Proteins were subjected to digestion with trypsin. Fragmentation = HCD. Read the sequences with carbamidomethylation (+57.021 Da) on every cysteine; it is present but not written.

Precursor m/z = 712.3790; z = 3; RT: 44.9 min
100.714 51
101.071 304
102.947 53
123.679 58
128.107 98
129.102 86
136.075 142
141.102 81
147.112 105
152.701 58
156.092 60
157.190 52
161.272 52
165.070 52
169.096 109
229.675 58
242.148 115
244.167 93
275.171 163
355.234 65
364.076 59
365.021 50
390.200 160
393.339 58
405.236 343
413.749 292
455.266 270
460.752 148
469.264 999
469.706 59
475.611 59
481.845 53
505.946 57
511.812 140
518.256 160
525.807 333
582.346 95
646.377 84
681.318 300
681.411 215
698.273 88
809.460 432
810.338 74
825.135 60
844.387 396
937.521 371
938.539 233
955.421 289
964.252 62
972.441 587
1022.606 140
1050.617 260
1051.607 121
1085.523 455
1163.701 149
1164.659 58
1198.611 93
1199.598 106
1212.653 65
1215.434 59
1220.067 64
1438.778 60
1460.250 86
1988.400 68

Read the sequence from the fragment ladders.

Precursor: m/z 712.3790; charge: 3+; neutral mass: 2134.115 Da.

y ions: C-terminus first, starting mass water plus a proton (19.018):
y1 147.112: +128.094 = K
y2 275.171: +128.059 = Q
y3 390.200: +115.029 = D
y4 518.256: +128.056 = Q
y5 681.318: +163.062 = Y
y6 844.387: +163.069 = Y
y7 972.441: +128.054 = Q
y8 1085.523: +113.082 = L/I
y9 1198.611: +113.088 = L/I
Last y ion to MH+: 936.51 = an open gap

In the b series, reading runs from the N-terminus and begins at a proton (1.007):
b2 169.096: +168.089 = perhaps A + P (order unknown)
b ion 681.411: +512.315 = an open gap
b ion 809.460: +128.049 = Q
b ion 937.521: +128.061 = Q
b ion 1050.617: +113.096 = L/I
b ion 1163.701: +113.084 = L/I

These steps get as far as [168.089 Da][512.315 Da]QQLLQYYQDQK, leaving the gaps open. Mass does not tell L from I, so L stands for either.

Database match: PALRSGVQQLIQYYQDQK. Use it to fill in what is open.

PA weighs 168.090, for the gap of 168.089.
LRSGV weighs 512.307, for the gap of 512.315.
Whole peptide: calculated 2134.117 Da, measured 2134.115.

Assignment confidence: 0.99
Peaks accounted for:
- b9++, 469.264
- y7, 972.441
- y8, 1085.523
- b8, 809.460
- y6, 844.387
- b9, 937.521
- b8++, 405.236
- b10++, 525.807
- Q immonium, 101.071
- y5, 681.318
- y7-NH3, 955.421
- b10, 1050.617
- b7, 681.411
- y2, 275.171
- y4, 518.256
- y3, 390.200
- b11, 1163.701
- b9-NH3++, 460.752
- Y immonium, 136.075
- a10, 1022.606
- int(QL), 242.148
- b2, 169.096
- y1, 147.112
- y9, 1198.611
- y1-H2O, 129.102
- b12++, 646.377
- a2, 141.102
- int(QLI), 355.234